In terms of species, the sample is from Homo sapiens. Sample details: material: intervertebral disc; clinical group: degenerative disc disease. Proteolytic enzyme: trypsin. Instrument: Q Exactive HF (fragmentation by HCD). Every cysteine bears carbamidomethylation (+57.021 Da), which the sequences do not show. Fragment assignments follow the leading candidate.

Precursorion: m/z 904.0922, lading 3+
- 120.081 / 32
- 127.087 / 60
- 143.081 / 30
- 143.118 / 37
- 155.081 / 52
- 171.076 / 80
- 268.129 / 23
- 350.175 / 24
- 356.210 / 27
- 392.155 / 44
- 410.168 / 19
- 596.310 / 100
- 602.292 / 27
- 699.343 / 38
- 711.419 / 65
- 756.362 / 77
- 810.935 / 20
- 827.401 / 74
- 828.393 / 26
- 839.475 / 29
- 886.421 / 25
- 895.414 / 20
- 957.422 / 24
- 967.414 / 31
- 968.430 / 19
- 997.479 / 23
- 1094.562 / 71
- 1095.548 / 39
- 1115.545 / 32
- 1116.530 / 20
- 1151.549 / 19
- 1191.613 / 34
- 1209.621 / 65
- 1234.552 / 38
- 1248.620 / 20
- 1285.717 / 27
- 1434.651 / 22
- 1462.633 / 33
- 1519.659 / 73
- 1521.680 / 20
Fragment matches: y6 (602.292); y7 +P (699.343); y7^2 (350.175); y8 +G (756.362); y9 +A (827.401); y12 +PGL (1094.562); y13 +P (1191.613); y13^2 (596.310); y14 +G (1248.620); y24^2 (1115.545); b5 (410.168); b11 (967.414); b16 (1462.633); b17 +G (1519.659); b5-H2O (392.155); a16 (1434.651); internal GP-CO (127.087); internal GP (155.081)
Rank 1: [-17.0265]-QGPSGASGERGPPGPM[+15.9949]GPPGLAGPPGESGR, tentative, 50% or [-17.0265]-QGPSGASGERGPP[+15.9949]GPMGPPGLAGPPGESGR, tentative, 40% or other, doubtful, 10%
Organism: Homo sapiens; Measured neutral mass: 2709.255 Da